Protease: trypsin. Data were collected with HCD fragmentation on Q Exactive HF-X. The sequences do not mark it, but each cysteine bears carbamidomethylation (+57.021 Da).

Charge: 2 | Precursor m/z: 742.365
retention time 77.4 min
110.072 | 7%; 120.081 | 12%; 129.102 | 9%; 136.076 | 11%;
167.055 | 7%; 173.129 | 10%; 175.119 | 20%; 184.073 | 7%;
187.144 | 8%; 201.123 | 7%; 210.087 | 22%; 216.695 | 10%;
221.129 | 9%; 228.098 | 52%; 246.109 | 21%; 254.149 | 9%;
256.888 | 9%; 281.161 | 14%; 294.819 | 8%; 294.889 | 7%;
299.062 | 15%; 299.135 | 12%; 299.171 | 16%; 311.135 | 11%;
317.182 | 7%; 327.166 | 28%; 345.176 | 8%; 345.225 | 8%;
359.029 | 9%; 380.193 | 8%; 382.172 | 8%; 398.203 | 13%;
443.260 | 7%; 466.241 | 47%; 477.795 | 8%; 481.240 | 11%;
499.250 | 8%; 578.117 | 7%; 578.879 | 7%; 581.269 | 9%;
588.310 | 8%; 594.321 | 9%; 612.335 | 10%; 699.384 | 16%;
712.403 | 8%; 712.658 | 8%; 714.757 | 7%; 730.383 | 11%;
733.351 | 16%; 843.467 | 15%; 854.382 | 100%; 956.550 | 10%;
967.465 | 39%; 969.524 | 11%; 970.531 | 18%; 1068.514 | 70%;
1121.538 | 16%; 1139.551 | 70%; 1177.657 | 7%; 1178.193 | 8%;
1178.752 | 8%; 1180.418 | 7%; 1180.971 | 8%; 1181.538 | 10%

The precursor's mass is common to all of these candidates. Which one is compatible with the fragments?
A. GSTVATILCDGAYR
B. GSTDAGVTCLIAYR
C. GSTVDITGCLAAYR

Chosen: A (GSTVATILCDGAYR). The matched b and y ions number 9 for A, 2 for B and 4 for C.

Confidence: 0.99
Peaks accounted for:
- immonium Y, 136.076
- internal TV-CO, 173.129
- y1, 175.119
- internal TV, 201.123
- b3-H2O, 228.098
- b3, 246.109
- a4, 317.182
- b4-H2O, 327.166
- b4, 345.176
- b5-H2O, 398.203
- y4, 466.241
- b6-H2O, 499.250
- y5, 581.269
- b7-H2O, 612.335
- y7, 854.382
- y8, 967.465
- y9, 1068.514
- y10-H2O, 1121.538
- y10, 1139.551
Probable second peptide in the scan: EQAAQLIAAGADGLR/2 at m/z 742.40, with y3 345.225, y6 588.310, y8 730.383, y9 843.467, y10 956.550